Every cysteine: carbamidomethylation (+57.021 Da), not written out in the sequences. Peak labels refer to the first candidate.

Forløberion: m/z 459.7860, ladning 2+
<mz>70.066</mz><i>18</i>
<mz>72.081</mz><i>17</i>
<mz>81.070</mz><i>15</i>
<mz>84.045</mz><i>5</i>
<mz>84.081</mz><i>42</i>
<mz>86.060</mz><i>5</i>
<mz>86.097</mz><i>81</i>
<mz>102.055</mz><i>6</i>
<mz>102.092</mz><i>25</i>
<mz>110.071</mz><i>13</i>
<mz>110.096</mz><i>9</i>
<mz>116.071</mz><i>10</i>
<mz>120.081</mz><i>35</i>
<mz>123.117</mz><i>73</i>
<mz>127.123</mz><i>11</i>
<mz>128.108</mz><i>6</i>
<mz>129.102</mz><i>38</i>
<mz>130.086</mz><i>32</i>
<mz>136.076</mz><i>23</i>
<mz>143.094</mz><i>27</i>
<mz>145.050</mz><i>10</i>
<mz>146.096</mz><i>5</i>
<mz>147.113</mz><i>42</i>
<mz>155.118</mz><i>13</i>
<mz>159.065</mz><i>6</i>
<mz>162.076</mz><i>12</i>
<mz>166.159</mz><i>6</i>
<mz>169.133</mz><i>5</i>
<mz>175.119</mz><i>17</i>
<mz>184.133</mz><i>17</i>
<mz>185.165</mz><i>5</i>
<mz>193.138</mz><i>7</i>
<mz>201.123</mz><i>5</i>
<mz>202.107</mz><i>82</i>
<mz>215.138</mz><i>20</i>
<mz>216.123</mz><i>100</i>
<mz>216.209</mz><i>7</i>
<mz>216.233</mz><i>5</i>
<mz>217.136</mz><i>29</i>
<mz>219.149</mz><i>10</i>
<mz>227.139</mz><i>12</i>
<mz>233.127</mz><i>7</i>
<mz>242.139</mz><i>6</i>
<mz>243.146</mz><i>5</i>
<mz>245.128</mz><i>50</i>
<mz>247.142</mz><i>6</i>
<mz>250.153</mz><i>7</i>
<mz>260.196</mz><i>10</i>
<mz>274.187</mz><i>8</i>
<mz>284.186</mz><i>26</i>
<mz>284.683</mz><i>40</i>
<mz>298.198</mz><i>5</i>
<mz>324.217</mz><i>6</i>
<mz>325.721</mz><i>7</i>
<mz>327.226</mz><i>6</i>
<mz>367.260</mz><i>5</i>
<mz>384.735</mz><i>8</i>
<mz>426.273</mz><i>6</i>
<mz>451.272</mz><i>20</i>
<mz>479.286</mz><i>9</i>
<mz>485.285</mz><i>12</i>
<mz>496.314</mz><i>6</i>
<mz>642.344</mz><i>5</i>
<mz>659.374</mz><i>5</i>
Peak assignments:
mz,ion
86.10,imm(L/I)
147.11,y1+
84.08,imm(K-NH3)
129.10,y1-H2O+
130.09,y1-NH3+
136.08,imm(Y)
451.27,precursor-NH3++
72.08,imm(V)
155.12,b1+
127.12,a1+
260.20,y2+
479.29,b4-NH3+
102.06,imm(E)
496.31,b4+
84.05,imm(E-H2O)
642.34,b5-NH3+
659.37,b5+
Sequence: (+26.02)-KLVEYLK
Estimated confidence: low

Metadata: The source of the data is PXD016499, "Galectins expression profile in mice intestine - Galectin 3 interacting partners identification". The sample derives from Mus musculus. Conditions of this sample: strain: C57BL/6; material: jejunum enterocytes. The proteins were cleaved with trypsin. Peptides were fragmented with HCD.